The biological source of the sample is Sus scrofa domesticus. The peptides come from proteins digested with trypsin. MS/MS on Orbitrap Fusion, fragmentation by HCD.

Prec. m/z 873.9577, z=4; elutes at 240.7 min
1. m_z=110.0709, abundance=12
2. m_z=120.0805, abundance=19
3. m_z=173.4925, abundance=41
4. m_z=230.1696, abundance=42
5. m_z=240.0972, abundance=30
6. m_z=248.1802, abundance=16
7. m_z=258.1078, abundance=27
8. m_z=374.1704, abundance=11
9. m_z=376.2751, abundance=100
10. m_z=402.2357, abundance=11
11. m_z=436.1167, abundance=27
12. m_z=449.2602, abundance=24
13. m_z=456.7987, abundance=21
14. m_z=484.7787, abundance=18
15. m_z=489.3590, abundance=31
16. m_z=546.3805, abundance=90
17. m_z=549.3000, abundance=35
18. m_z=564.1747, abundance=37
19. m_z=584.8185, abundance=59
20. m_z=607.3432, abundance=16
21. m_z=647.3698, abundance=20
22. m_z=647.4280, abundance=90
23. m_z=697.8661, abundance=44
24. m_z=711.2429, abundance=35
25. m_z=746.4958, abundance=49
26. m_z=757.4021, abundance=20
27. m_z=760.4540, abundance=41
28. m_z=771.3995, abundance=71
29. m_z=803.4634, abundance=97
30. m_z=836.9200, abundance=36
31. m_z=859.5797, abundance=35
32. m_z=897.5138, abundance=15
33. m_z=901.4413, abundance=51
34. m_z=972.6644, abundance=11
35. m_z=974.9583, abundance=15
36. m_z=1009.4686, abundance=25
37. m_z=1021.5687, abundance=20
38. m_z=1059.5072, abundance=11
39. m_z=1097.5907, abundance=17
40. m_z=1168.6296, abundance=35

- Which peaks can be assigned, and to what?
  376.2751 y_1 +K[TMT6plex]; 489.3590 y_2 +I; 546.3805 y_3 +G; 647.4280 y_4 +T; 746.4958 y_5 +V; 859.5797 y_6 +L; 972.6644 y_7 +I; 647.3698 b_4; 760.4540 b_5 +I; 897.5138 b_6 +H; 449.2602 b_6²⁺; 484.7787 b_7²⁺ +A; 1097.5907 b_8 +E; 549.3000 b_8²⁺; 1168.6296 b_9 +A; 584.8185 b_9²⁺; 697.8661 b_11²⁺ +PE; 771.3995 b_12²⁺ +F; 836.9200 b_13²⁺ +M; 901.4413 b_14²⁺ +E; 974.9583 b_15²⁺ +M[Oxidation]; 1009.4686 b_16-H2O²⁺; 240.0972 int EQ-H2O; 258.1078 int EQ; 374.1704 int PEF; 110.0709 imm H; 120.0805 imm F; 230.1696 cleaved tag

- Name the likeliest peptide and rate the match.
  1. [TMT6plex]-QFAAIHAEAPEFMEM[Oxidation]SVEQEILVTGIK[TMT6plex] [almost certain, 98%]

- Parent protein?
  ATP synthase subunit beta (ATP5F1B, K7GLT8), residues 204 to 230; it is shared, with other genes numbering 6.

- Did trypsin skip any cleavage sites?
  There are none.

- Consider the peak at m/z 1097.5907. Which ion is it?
  At m/z 1097.5907: b_8, corresponding to the first 8 residues (QFAAIHAE), charge 1+.